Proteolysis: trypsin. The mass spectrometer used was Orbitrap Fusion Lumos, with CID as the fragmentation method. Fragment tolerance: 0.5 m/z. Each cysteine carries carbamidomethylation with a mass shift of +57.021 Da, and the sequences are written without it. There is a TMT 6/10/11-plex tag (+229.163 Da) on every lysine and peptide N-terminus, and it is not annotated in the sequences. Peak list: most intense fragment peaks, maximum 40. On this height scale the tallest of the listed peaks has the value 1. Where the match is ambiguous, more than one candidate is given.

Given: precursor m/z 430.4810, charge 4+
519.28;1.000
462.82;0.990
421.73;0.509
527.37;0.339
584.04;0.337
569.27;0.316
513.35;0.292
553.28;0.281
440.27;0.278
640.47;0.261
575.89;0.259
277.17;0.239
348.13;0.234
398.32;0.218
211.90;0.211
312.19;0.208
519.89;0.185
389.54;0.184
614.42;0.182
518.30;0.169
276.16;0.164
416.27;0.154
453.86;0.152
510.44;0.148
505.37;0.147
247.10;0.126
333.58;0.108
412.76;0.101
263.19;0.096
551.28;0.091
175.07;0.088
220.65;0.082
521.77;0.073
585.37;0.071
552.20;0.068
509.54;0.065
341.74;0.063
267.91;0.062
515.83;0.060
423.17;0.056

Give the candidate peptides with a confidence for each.
ADHLEELLEQHR - 0.99

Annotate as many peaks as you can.
y1 at 175.07, y3(2+) at 220.65, b3(2+) at 277.17, y2 at 312.19, y5(2+) at 341.74, b2 at 416.27, y3-NH3 at 423.17, y3 at 440.27, b6-H2O(2+) or y7-H2O(2+) at 453.86, y7(2+) or b6(2+) at 462.82, b7-H2O(2+) at 510.44, b7(2+) at 519.28, y8(2+) at 527.37, y4-H2O at 551.28, b3 at 553.28, y4 at 569.27, b8(2+) at 575.89, y9(2+) at 584.04, b9(2+) at 640.47

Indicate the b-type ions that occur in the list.
b2, b3, b7, b8 and b9.

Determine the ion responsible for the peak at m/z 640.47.
The ion observed at m/z 640.47 is b9(2+). It represents the first 9 residues (ADHLEELLE), charge 2+.